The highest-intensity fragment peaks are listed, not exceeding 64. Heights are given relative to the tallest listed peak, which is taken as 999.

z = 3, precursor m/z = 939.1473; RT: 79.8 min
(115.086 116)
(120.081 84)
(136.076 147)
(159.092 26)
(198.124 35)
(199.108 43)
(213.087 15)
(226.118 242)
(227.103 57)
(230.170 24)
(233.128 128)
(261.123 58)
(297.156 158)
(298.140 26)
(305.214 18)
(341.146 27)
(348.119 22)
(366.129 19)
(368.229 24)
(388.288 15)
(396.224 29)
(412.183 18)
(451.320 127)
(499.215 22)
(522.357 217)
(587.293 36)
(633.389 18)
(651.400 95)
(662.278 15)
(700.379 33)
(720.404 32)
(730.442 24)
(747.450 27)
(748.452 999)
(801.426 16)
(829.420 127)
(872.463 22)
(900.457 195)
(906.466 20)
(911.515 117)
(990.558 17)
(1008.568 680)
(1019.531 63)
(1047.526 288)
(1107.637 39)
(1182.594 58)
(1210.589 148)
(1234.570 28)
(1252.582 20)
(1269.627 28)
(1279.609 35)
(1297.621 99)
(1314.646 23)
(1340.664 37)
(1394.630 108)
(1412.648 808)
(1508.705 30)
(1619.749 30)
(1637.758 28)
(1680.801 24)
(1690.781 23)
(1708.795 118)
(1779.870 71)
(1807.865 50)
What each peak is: immonium F 120.081 | immonium Y 136.076 | int PQ-CO 198.124 | int PE-CO 199.108 | int DP 213.087 | int PQ 226.118 | int PE 227.103 | int PY-CO 233.128 | int PY 261.123 | int PQA 297.156 | int PEA 298.140 | cleaved tag 305.214 | int DPQ 341.146 | int YSD-H2O 348.119 | int YSD 366.129 | int PQAV 396.224 | int DPQA 412.183 | y1 451.320 | y2 522.357 | b5 587.293 | y3-H2O 633.389 | y3 651.400 | b6 700.379 | y4-H2O 730.442 | y4 748.452 | a7 801.426 | b7 829.420 | a8 872.463 | b8 900.457 | y5 911.515 | y6-H2O 990.558 | y6 1008.568 | a9 1019.531 | b9 1047.526 | y7 1107.637 | a10 1182.594 | b10 1210.589 | a11 1269.627 | b11-H2O 1279.609 | b11 1297.621 | b12-H2O 1394.630 | b12 1412.648 | b14-H2O 1619.749 | b14 1637.758 | a15 1680.801 | b15-H2O 1690.781 | b15 1708.795 | a16 1779.870 | b16 1807.865
Likeliest peptide: RGPFELEAFYSDPQAVPYPEAK[TMTpro]
ID confidence: 99%
Chemical formula: C125[13C]7H192N28[15N]2O38
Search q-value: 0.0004
From protein: Heat shock protein 105 kDa (Hsph1, Q66HA8)
Location: 437-458
Protein's organism: Rattus norvegicus
Observed mass: 2814.420 Da
Order not shown by the fragments: R1-E5, P13-Q14

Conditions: Sample organism: Rattus norvegicus. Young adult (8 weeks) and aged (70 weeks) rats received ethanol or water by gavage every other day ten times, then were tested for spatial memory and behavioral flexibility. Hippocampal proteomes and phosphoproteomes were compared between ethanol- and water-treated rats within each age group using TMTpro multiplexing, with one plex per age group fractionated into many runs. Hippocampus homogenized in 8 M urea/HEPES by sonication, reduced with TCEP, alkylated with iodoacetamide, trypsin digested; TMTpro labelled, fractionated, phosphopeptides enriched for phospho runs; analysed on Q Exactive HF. Conditions of this sample: material: hippocampus; time: young adult (8 weeks old at start); tmt mix: ethanol gavage and water gavage rats; fraction: 19. The peptides come from proteins digested with trypsin. The mass spectrometer used for acquisition was Q Exactive HF.